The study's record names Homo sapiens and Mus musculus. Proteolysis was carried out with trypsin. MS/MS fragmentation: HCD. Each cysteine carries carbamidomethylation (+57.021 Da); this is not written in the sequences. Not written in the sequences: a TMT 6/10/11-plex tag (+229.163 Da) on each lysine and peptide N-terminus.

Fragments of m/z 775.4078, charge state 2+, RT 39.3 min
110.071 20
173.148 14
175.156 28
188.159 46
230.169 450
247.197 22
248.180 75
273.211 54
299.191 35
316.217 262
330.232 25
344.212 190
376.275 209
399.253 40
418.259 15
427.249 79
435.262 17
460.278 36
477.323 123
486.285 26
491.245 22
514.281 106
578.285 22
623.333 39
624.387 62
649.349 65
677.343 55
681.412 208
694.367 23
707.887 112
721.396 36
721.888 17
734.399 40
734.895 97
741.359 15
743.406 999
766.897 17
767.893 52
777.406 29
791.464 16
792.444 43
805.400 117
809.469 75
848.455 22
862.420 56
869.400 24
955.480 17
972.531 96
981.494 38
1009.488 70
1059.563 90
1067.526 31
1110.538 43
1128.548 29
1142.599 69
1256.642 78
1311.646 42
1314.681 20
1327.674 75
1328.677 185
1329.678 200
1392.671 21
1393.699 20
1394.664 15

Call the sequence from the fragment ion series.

Precursor at m/z 775.4078 and 2+, hence neutral mass 1548.801 Da.

Series: y; read from: C-terminus; start: water plus a proton (19.018):
y1 376.275: +357.257 = K(+229.16)
y2 477.323: +101.048 = T
y3 624.387: +147.064 = F
y4 681.412: +57.025 = G
y5 809.469: +128.057 = Q
y6 972.531: +163.062 = Y
y7 1059.563: +87.032 = S
What is left from the last y ion to MH+: 490.25 = a gap that fits C(+57.02) + T, or M(+15.99) + N, after taking off the terminal +229.16 (order open)

b series, reading in from the N-terminus, initial value a proton (1.007):
b1 344.212: +343.205 = N with the terminal +229.16
b2 491.245: +147.033 = M(+15.99)
b3 578.285: +87.040 = S
b5 869.400: +291.115 = a gap that fits Q + Y (order open)

The peptide in the match is NM(+15.99)SYQGFTK, at 1548.801 Da by calculation.

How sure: very high, 99%
Annotated peaks:
tag ion 230.169
a1+ 316.217
b1+ 344.212
y1+ 376.275
b2-CH4SO+ 427.249
y2+ 477.323
b2+ 491.245
b3-CH4SO+ 514.281
b3+ 578.285
y3+ 624.387
b4-CH4SO+ 677.343
y4+ 681.412
precursor-CH4SO++ 743.406
precursor-NH3++ 766.897
y5-H2O+ 791.464
y5-NH3+ 792.444
b5-CH4SO+ 805.400
y5+ 809.469
b6-CH4SO+ 862.420
b5+ 869.400
y6+ 972.531
b7-CH4SO+ 1009.488
y7+ 1059.563
b8-CH4SO+ 1110.538
y8-CH4SO+ 1142.599